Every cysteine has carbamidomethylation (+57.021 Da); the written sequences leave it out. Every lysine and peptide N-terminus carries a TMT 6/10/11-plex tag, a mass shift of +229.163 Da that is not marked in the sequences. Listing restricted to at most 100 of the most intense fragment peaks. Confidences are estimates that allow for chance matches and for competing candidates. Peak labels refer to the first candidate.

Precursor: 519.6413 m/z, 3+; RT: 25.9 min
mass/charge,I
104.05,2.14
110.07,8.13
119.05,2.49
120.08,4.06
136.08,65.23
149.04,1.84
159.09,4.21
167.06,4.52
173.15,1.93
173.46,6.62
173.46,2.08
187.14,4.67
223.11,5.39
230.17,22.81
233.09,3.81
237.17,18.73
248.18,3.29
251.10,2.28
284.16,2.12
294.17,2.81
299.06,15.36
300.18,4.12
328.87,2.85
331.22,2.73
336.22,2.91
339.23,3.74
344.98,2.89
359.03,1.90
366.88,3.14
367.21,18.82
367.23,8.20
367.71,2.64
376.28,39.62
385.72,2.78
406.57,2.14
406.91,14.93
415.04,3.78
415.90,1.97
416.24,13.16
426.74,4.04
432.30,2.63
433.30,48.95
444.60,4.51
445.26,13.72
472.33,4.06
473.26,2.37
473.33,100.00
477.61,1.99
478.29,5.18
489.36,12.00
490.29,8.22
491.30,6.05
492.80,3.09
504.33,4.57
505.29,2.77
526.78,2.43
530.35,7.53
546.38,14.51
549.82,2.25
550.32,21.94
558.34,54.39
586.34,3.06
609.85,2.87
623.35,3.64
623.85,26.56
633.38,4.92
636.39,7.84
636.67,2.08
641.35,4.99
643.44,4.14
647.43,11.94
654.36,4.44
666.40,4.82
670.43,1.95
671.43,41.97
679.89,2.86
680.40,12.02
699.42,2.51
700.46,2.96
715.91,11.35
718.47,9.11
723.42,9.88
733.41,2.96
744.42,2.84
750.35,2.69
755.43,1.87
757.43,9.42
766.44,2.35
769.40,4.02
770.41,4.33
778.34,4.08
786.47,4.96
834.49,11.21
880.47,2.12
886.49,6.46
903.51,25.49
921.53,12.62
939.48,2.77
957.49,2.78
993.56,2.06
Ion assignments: 376.28 is y1; 473.33 is y2; 237.17 is y2(2+); 636.39 is y3; 723.42 is y4; 886.49 is y5; 331.22 is b1; 445.26 is b2; 558.34 is b3; 671.43 is b4; 834.49 is b5; 921.53 is b6; 903.51 is b6-18; 530.35 is a3; 643.44 is a4; 223.11 is internal YS-28; 233.09 is internal YS-18; 251.10 is internal YS; 136.08 is imm Y; 230.17 is intact tag
Top candidate: TNLLYSYPK
Match confidence: 99%
Competing matches: none found
PTMs: only the fixed ones
Chemical formula: C68[13C]8H119N13[15N]2O19
Precursor mass error: +0.3 ppm
Protein match: Fibrous sheath-interacting protein 2 (FSIP2, Q5CZC0)
Protein positions: 631-639
Organism: Homo sapiens
Order not fixed by the main ion series: none

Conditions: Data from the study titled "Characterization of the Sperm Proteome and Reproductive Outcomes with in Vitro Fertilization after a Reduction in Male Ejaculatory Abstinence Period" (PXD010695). The material is from Homo sapiens. The sample: material: sperm from semen; clinical group: normal. Protease used: trypsin. The peptide ions were fragmented by HCD; the mass spectrometer was Orbitrap Fusion.